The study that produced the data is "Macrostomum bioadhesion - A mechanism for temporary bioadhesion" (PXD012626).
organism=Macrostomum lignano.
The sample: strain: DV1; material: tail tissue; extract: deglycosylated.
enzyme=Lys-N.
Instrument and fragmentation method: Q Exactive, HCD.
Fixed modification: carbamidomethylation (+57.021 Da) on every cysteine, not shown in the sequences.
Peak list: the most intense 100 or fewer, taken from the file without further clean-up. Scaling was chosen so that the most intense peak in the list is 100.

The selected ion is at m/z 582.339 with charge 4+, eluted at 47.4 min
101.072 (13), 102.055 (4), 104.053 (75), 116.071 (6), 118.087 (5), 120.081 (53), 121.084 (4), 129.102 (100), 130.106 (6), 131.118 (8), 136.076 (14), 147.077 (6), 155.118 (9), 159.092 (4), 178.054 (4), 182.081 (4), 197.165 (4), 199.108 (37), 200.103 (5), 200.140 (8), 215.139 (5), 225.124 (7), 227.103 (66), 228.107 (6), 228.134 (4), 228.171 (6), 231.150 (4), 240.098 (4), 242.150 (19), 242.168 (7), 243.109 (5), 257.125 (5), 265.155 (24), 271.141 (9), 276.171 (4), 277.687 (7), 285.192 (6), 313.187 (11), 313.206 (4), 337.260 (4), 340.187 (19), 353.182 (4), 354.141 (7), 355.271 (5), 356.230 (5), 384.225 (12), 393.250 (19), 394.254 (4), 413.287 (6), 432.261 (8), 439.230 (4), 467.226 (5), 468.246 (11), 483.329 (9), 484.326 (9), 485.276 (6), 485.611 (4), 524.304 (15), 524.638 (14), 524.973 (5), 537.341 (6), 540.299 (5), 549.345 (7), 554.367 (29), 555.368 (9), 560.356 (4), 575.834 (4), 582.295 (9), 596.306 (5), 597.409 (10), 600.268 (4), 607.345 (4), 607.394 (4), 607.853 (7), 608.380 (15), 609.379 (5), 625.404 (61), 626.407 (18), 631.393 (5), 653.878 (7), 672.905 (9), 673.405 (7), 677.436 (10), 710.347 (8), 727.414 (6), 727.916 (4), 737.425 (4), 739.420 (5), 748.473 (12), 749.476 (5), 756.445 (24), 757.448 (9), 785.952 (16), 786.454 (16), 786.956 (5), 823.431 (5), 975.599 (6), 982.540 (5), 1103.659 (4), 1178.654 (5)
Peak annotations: 118.087 y1; 265.155 y2; 393.250 y3; 549.345 y5; 677.436 y6; 748.473 y7; 975.599 y9; 1103.659 y10; 672.905 y12++; 737.425 y13++; 785.952 y14++; 524.304 y14+++; 355.271 b3; 483.329 b4; 242.168 b4++; 554.367 b5; 277.687 b5++; 625.404 b6; 313.206 b6++; 756.445 b7; 982.540 b9; 607.853 y11-NH3++; 337.260 b3-H2O; 537.341 b5-NH3; 607.394 b6-H2O; 608.380 b6-NH3; 739.420 b7-NH3; 597.409 a6; 199.108 int. PE-CO; 200.103 int. QA; 200.140 int. AK; 227.103 int. PE; 228.134 int. NI; 228.171 int. VK; 242.150 int. LQ; 243.109 int. QN; 257.125 int. QQ; 271.141 int. QAA; 276.171 int. KF; 285.192 int. KGV; 313.187 int. LQA; 340.187 int. PEL; 356.230 int. AKGV; 384.225 int. LQAA; 413.287 int. KGVK; 432.261 int. GVKF; 468.246 int. PELQ; 596.306 int. PELQQ; 710.347 int. PELQQN; 101.072 immonium Q; 102.055 immonium E; 104.053 immonium M; 120.081 immonium F; 121.084 immonium F iso1; 228.107 int. PE iso1; 394.254 y3 iso1; 524.638 y14+++ iso1; 524.973 y14+++ iso2; 555.368 b5 iso1; 609.379 b6-NH3 iso1; 626.407 b6 iso1; 673.405 y12++ iso1; 749.476 y7 iso1; 757.448 b7 iso1; 786.454 y14++ iso1; 786.956 y14++ iso2
Proposed sequence: KLLQAAMPELQQNIAKGVKFV
Conf.: 99%
Mods: none; Matched intensity: 75%; Observed mass: 2325.327 Da; Residues the ladder does not order: K1-L3, L10-Q11, N13-I14, G17-V18